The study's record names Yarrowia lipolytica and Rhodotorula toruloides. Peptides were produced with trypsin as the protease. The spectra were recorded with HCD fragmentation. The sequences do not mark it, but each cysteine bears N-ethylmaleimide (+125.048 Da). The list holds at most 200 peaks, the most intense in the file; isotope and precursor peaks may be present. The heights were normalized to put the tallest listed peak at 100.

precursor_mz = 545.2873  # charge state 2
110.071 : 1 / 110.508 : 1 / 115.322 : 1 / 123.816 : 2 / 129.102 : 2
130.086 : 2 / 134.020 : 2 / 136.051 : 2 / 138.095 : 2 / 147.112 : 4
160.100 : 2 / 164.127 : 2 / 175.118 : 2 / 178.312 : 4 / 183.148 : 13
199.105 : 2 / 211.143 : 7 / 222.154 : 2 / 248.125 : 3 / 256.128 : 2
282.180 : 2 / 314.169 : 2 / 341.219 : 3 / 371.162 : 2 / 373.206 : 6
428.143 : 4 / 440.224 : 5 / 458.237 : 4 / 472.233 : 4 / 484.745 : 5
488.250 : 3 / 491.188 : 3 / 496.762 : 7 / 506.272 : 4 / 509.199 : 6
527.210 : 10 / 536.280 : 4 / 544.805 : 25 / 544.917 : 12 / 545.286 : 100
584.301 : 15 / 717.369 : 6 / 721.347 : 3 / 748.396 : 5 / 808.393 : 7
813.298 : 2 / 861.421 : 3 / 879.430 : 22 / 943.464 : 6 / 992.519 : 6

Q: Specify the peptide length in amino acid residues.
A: A total of 10 residues.

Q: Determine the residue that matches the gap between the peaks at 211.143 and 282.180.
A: The gap amounts to 71.037; the matching residue is alanine (A) at residue mass 71.037.

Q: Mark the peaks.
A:
- y1+ +K, 147.112
- y3+ +PE, 373.206
- y5+ +PN, 584.301
- y6+ +H, 721.347
- y7+ +S, 808.393
- y8+ +A, 879.430
- y8++, 440.224
- y9+ +L, 992.519
- y9++, 496.762
- b2+ +PL, 211.143
- b3+ +A, 282.180
- b5+ +SH, 506.272
- b7+ +PN, 717.369
- b9+ +PE, 943.464
- b9++, 472.233
- y1-H2O+, 129.102
- y1-NH3+, 130.086
- y8-H2O+, 861.421
- y9-NH3++, 488.250
- a2+, 183.148
- prec-H2O++, 536.280
- prec++, 545.286
- H immonium, 110.071

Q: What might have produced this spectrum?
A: PLASHPNPEK
Reliability: confident, 99%